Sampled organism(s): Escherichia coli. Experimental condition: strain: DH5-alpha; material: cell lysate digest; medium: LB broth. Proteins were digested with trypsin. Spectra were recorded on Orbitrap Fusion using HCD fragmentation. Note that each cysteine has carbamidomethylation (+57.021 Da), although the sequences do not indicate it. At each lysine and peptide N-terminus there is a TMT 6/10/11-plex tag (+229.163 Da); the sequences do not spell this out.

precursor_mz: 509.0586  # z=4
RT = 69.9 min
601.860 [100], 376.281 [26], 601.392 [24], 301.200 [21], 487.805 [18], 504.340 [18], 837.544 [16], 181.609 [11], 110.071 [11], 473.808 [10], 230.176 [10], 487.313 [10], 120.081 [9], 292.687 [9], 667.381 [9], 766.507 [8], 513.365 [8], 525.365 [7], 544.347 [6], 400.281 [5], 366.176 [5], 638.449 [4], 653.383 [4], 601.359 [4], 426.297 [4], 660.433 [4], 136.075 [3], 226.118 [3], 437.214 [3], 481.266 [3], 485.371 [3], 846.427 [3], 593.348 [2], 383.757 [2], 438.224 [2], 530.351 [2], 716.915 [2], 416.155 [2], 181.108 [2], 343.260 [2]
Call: PVVLQAHLDMVPQK - 0.99
Modified residues: only the fixed ones
Elemental formula: C87[13C]8H159N21[15N]2O23S
Bond coverage: 12 of 13
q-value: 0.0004
Protein: Cytosol non-specific dipeptidase (pepD, P15288)
Residues: 70-83
Order taken from the database: P1-V2
Fragment matches:
110.07	Imm-H
226.12	internal-PQ
292.69	y3-NH3^2
301.20	y3^2
376.28	y1
426.30	b2
487.31	y2-NH3
487.81	b7^2
504.34	y2
525.37	b3
544.35	b8^2
593.35	b9-NH3^2
601.39	y3
601.86	b9^2
638.45	b4
667.38	b10^2
716.92	b11^2
766.51	b5
837.54	b6